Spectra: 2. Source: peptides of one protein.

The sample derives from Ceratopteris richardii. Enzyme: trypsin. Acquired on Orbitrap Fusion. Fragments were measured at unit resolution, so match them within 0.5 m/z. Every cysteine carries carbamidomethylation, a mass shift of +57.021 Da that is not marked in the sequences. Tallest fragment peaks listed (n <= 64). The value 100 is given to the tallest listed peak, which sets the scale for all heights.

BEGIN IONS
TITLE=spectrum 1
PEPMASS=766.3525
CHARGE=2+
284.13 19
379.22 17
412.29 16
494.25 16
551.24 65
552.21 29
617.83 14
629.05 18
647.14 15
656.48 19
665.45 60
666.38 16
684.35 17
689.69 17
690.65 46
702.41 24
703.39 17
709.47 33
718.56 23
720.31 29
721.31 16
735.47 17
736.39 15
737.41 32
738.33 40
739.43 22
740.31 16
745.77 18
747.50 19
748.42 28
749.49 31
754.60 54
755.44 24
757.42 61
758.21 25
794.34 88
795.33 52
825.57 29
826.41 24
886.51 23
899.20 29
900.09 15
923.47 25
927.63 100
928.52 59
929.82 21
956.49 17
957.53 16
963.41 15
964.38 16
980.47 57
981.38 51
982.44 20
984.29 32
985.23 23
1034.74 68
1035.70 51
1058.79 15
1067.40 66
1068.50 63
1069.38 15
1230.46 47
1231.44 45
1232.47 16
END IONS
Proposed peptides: {"TTVYSWGWGDFGR": "confident"}
Peak assignments:
- 284.13: b3-H2O
- 379.22: y3
- 494.25: y4
- 551.24: y5
- 552.21: b5
- 665.45: y11++
- 720.31: b6-H2O or y6-NH3
- 737.41: y6
- 738.33: b6
- 739.43: b6 isotope
- 757.42: prec-H2O++
- 794.34: y7
- 963.41: b8-H2O or y8-NH3
- 980.47: y8
- 1067.40: y9
- 1230.46: y10
- 1231.44: y10 isotope

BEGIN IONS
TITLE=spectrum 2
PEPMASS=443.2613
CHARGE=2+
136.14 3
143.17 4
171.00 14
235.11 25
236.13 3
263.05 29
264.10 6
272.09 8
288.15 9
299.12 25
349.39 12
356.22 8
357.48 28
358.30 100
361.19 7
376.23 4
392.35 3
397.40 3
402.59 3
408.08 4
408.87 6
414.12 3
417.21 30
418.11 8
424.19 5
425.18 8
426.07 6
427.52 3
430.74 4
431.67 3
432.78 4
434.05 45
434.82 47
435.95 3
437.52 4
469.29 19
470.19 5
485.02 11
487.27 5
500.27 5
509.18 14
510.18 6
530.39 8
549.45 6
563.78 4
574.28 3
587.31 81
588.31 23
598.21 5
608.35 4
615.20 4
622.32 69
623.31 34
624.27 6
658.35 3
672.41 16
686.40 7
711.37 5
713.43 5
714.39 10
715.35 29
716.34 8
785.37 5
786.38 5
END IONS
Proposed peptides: {"GLQGIEIR": "confident"}
Peak assignments:
- 143.17: a2
- 171.00: b2
- 288.15: y2
- 299.12: b3
- 349.39: y6-H2O++
- 356.22: b4
- 358.30: y6++
- 417.21: y3
- 418.11: y3 isotope
- 434.05: prec-H2O++
- 469.29: b5
- 470.19: b5 isotope
- 530.39: y4
- 587.31: y5
- 588.31: y5 isotope
- 598.21: b6
- 711.37: b7
- 715.35: y6
- 716.34: y6 isotope

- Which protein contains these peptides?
  RCC1-like domain-containing protein (KP509_38G035100, A0A8T2Q3J7).

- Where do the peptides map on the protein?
  TTVYSWGWGDFGR (83-95), GLQGIEIR (112-119).

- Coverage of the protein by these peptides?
  Covered: 21 of 454 residues = 5%.